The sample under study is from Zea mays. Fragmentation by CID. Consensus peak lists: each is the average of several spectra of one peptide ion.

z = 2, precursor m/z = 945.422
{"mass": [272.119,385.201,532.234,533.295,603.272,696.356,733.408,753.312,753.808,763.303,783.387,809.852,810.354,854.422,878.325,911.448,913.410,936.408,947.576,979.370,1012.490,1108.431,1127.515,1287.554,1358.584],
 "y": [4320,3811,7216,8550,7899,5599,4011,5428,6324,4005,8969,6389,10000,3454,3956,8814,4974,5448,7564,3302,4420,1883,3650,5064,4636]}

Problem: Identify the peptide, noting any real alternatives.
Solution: DGVIM(ox)AC(cam)DTGASYGSTLR
Reliability: 99%

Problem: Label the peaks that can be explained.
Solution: 533.295 y5, 696.356 y6, 783.387 y7, 854.422 y8, 911.448 y9, 1012.490 y10, 1127.515 y11, 1287.554 y12, 1358.584 y13, 753.312 y14²⁺, 809.852 y15²⁺, 272.119 b3, 385.201 b4, 532.234 b5, 603.272 b6, 763.303 b7, 878.325 b8, 979.370 b9, 913.410 prec-CH4SO²⁺, 936.408 prec-H2O²⁺, 753.808 y14²⁺+i, 810.354 y15²⁺+i